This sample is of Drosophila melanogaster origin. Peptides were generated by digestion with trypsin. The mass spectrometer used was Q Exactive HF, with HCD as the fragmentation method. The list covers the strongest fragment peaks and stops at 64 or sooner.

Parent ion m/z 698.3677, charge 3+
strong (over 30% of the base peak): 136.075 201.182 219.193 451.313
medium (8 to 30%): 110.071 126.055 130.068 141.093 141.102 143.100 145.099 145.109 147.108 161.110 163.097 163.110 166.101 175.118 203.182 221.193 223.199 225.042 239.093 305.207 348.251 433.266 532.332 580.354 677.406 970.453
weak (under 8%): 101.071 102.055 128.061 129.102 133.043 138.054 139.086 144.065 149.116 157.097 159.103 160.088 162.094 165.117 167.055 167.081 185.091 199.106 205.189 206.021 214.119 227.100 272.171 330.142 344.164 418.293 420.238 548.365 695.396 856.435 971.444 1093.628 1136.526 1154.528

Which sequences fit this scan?
[iTRAQ8plex]-QVYC[Carbamidomethyl]DPSYVPEK[iTRAQ8plex] (99%)

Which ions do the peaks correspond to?
101.07 = imm. Q | 102.06 = imm. E | 133.04 = imm. C(cam) | 136.08 = imm. Y | 305.21 = tag ion | 433.27 = b1 | 451.31 = y1 | 532.33 = b2 | 580.35 = y2 | 677.41 = y3 | 695.40 = b3 | 970.45 = b5 | 1136.53 = b7-H2O | 1154.53 = b7

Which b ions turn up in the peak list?
b1, b2, b3, b5 and b7.

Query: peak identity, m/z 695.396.
That's b3 at m/z 695.396, in other words the first 3 residues (QVY), charge 1+.

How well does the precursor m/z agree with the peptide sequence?
Calculation gives m/z 698.3660, hence an error of +2.5 ppm.